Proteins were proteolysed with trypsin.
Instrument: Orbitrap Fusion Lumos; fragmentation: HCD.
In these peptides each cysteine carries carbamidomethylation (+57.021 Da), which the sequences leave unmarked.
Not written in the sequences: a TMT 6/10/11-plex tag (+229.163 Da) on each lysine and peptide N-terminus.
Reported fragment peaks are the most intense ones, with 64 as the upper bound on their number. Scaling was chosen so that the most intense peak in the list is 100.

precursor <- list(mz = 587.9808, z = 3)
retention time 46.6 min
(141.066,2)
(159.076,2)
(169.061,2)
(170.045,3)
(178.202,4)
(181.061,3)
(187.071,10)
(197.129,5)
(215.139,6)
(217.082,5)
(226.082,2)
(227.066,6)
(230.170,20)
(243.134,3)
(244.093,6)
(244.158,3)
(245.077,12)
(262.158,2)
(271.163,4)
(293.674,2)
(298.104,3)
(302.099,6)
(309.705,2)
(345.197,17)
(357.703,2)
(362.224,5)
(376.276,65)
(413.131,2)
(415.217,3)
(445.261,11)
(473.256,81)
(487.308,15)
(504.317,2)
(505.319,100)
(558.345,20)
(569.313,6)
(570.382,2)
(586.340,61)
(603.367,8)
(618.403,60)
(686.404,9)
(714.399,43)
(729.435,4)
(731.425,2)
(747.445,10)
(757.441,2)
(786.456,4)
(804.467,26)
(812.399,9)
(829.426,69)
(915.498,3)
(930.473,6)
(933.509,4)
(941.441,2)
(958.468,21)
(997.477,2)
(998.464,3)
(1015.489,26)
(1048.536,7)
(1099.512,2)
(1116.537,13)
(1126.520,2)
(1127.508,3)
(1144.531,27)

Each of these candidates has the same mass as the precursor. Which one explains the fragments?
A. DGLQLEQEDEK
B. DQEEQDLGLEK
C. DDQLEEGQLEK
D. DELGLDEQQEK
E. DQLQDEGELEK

Candidate E. Ion types: b and y; matched: 3 for A, 7 for B, 6 for C, 4 for D and 16 for E.

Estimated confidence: 99%
Marked peaks:
- y1 +K, 376.276
- y2 +E, 505.319
- y3 +L, 618.403
- y3++, 309.705
- y4 +E, 747.445
- y5 +G, 804.467
- y6 +E, 933.509
- y7 +D, 1048.536
- b1 +D, 345.197
- b2 +Q, 473.256
- b3 +L, 586.340
- b4 +Q, 714.399
- b5 +D, 829.426
- b6 +E, 958.468
- b7 +G, 1015.489
- b8 +E, 1144.531
- y2-H2O, 487.308
- y2-H2O++, 244.158
- y4-H2O, 729.435
- y5-H2O, 786.456
- y6-H2O, 915.498
- b3-NH3, 569.313
- b5-NH3, 812.399
- b6-NH3, 941.441
- b7-H2O, 997.477
- b7-NH3, 998.464
- b8-H2O, 1126.520
- b8-NH3, 1127.508
- a2, 445.261
- a3, 558.345
- a4, 686.404
- a6, 930.473
- a8, 1116.537
- EG-CO internal, 159.076
- EG-H2O internal, 169.061
- EG internal, 187.071
- EL-CO internal, 215.139
- DE-CO internal, 217.082
- DE-H2O internal, 227.066
- EL internal, 243.134
- QD internal, 244.093
- DE internal, 245.077
- DEG internal, 302.099
- intact tag, 230.170